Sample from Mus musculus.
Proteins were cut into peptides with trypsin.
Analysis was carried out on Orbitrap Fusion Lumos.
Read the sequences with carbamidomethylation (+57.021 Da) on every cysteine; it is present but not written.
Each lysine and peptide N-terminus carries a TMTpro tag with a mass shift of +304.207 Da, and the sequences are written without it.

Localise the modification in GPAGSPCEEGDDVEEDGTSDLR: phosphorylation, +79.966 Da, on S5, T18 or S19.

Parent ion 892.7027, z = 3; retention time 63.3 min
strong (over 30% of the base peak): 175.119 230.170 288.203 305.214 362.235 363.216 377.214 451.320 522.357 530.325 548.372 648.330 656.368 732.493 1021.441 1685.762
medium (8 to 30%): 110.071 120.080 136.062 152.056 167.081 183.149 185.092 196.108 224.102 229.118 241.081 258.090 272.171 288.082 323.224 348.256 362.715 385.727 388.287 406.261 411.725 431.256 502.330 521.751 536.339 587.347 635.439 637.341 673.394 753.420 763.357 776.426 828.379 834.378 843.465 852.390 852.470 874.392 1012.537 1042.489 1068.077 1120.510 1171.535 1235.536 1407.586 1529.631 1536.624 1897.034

The site that agrees with y(6) at 648.330, y(9) at 1021.441 and y(13) at 1407.586 is S5 and not T18. S5, not S19, is consistent with y(6) at 648.330, y(9) at 1021.441 and y(13) at 1407.586. It is on S5, making the peptide GPAGS[Phospho]PCEEGDDVEEDGTSDLR.

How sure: 99%
Annotated peaks:
  175.119 y(1)
  288.082 internal-GDD
  288.203 y(2)
  305.214 intact tag
  362.235 b(1)
  502.330 a(3)
  530.325 b(3)
  587.347 b(4)
  648.330 y(6)
  656.368 b(5)-H3PO4
  753.420 b(6)-H3PO4
  763.357 y(7)
  874.392 y(8)-H2O
  1021.441 y(9)
  1042.489 b(8)-H3PO4
  1120.510 y(10)
  1171.535 b(9)-H3PO4
  1235.536 y(11)
  1407.586 y(13)
  1536.624 y(14)